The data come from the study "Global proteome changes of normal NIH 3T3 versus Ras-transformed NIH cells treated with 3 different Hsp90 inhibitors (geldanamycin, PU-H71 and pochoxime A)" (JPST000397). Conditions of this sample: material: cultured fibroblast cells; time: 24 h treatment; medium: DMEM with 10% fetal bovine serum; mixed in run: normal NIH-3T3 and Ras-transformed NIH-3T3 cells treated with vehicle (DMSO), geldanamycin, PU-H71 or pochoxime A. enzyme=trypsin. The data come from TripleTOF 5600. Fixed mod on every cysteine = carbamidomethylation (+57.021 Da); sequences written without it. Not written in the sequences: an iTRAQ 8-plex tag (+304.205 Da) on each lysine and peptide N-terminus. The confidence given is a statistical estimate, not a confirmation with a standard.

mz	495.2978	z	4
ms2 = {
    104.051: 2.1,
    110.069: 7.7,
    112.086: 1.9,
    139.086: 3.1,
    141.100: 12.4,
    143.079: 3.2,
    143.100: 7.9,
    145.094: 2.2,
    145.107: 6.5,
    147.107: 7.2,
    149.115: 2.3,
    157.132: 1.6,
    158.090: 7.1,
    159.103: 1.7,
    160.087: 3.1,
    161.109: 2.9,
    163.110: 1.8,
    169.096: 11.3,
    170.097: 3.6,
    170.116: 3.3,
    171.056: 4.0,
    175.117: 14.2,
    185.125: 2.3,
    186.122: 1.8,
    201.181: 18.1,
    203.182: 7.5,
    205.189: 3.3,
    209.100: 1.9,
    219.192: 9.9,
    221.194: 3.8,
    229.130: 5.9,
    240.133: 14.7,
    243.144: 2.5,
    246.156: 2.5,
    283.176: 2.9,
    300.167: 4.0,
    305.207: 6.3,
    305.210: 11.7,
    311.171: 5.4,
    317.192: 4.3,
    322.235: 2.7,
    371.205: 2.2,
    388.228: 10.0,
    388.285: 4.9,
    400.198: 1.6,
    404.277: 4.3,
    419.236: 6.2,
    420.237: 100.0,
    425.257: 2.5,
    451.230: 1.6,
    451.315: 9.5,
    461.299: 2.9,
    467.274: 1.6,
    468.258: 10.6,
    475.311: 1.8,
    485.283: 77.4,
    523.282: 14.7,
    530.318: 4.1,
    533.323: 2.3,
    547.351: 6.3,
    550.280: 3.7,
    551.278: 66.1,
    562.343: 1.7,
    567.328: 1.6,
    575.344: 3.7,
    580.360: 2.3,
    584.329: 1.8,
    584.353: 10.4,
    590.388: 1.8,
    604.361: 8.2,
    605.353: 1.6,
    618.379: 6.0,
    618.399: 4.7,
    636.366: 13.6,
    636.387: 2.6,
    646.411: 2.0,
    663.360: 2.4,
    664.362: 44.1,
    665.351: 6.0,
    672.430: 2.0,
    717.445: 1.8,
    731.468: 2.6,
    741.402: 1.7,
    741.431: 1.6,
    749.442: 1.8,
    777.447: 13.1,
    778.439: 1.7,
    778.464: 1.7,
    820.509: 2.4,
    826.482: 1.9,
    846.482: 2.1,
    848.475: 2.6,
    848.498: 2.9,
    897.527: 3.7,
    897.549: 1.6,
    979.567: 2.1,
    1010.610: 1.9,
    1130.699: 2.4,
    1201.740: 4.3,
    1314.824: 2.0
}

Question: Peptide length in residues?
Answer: Residue count: 13.

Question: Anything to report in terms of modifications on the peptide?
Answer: No, none to report.

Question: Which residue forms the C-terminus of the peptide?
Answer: R = arginine.

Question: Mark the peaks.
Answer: 175.117: y1, 246.156: y2, 317.192: y3, 159.103: y3²⁺, 388.228: y4, 485.283: y5, 243.144: y5²⁺, 584.353: y6, 1130.699: y8, 1201.740: y9, 1314.824: y10, 420.237: b1, 551.278: b2, 664.362: b3, 777.447: b4, 848.475: b5, 158.090: y1-NH3, 229.130: y2-NH3, 300.167: y3-NH3, 371.205: y4-NH3, 468.258: y5-NH3, 567.328: y6-NH3, 523.282: a2, 636.366: a3, 169.096: int PA, 240.133: int PAA, 311.171: int PAAA, 547.351: int NK, 731.468: int LANK, 104.051: imm M, 112.086: imm R-NH3, 305.210: cleaved tag, 170.097: int PA 13C

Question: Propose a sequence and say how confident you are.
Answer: DMLLANKVPAAAR
Confidence in the match: 99%

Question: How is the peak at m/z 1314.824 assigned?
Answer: That peak, m/z 1314.824, is y10: the last 10 residues (LANKVPAAAR), charge 1+.

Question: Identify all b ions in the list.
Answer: b1, b2, b3, b4 and b5.